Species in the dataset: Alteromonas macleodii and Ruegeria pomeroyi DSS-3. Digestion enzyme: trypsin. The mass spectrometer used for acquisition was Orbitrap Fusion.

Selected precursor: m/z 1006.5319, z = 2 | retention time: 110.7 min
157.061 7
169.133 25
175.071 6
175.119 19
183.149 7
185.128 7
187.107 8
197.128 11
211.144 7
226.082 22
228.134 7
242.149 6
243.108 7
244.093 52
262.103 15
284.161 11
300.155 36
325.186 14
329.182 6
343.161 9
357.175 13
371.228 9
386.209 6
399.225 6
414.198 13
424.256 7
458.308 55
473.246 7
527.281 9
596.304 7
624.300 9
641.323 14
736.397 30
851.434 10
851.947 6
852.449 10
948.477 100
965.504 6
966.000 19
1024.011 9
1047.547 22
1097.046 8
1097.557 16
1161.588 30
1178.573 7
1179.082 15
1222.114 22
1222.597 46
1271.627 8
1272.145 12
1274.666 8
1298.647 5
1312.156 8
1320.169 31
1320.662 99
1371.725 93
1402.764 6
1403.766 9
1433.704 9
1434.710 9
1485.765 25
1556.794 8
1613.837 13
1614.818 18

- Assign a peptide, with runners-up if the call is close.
  IADVGANPINVPDYDGLLR
ID confidence: 90%

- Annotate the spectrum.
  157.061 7 ?
169.133 25 int(VP-CO)
175.071 6 ?
175.119 19 y1
183.149 7 int(PI-CO)
185.128 7 b2
187.107 8 ?
197.128 11 int(VP)
211.144 7 int(PI)
226.082 22 ?
228.134 7 int(IN)
242.149 6 ?
243.108 7 int(GAN)
244.093 52 ?
262.103 15 ?
284.161 11 ?
300.155 36 b3
325.186 14 int(NPI)
329.182 6 ?
343.161 9 int(ADVG)
357.175 13 ?
371.228 9 a4
386.209 6 ?
399.225 6 b4
414.198 13 ?
424.256 7 int(PINV)
458.308 55 y4
473.246 7 ?
527.281 9 b6
596.304 7 ?
624.300 9 b7-NH3
641.323 14 b7
736.397 30 y6
851.434 10 ?
851.947 6 ?
852.449 10 ?
948.477 100 y8
965.504 6 b10
966.000 19 ?
1024.011 9 ?
1047.547 22 y9
1097.046 8 ?
1097.557 16 ?
1161.588 30 y10
1178.573 7 ?
1179.082 15 ?
1222.114 22 ?
1222.597 46 ?
1271.627 8 ?
1272.145 12 ?
1274.666 8 y11
1298.647 5 ?
1312.156 8 ?
1320.169 31 ?
1320.662 99 ?
1371.725 93 y12
1402.764 6 ?
1403.766 9 ?
1433.704 9 ?
1434.710 9 ?
1485.765 25 y13
1556.794 8 y14
1613.837 13 y15
1614.818 18 ?

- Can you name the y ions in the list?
  y1, y4, y6, y8, y9, y10, y11, y12, y13, y14 and y15.